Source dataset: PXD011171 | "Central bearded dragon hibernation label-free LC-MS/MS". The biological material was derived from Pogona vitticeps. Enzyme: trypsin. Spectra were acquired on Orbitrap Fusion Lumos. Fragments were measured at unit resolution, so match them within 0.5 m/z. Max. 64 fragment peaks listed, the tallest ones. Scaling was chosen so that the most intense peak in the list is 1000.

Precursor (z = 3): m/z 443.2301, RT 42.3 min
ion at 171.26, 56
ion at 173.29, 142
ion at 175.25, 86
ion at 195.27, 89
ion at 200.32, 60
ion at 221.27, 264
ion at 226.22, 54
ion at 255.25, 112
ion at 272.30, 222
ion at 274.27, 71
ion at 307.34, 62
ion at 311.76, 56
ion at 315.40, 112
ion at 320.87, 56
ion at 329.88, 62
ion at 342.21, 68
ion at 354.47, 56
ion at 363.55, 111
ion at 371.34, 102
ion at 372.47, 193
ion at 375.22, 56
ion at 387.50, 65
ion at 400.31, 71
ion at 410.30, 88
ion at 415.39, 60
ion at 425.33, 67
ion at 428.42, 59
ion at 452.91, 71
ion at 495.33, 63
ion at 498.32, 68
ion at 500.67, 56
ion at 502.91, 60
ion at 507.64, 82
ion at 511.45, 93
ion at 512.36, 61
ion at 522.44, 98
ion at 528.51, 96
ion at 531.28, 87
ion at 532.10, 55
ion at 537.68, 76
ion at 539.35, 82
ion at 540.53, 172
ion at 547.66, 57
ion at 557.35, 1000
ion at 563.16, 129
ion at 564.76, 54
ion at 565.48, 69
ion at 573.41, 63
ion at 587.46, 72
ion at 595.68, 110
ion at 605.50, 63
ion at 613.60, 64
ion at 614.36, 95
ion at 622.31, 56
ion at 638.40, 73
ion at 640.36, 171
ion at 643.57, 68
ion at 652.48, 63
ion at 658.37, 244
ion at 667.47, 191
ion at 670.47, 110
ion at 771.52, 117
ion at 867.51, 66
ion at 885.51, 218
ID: TFGHNTIDAVPR (99%)
PTMs: none
Formula: C58H90N18O18
Error: +0.3 ppm
Intensity explained: 45%
Backbone bonds with an ion: 6 of 11
Protein match: Solute carrier family 12 member 2 isoform X1 (SLC12A2, A0A6J0TD38)
Position in protein: 186-197
Organism: Pogona vitticeps
Neutral mass: 1326.668 Da
Order not shown by the fragments: T1-F2, G3-H4, N5-T6, I7-A9
Fragment ions: y1 = 175.25; y2 = 272.30; y3 = 371.34; y6 = 670.47; y8 = 885.51; y10^2 = 540.53; b6 = 658.37; b6^2 = 329.88; y2-NH3 = 255.25; y6-H2O = 652.48; y8-H2O = 867.51; b6-H2O = 640.36; a2 = 221.27; b5-H2O or y5-H2O = 539.35; y5 or b5 = 557.35; y7 or b7 = 771.52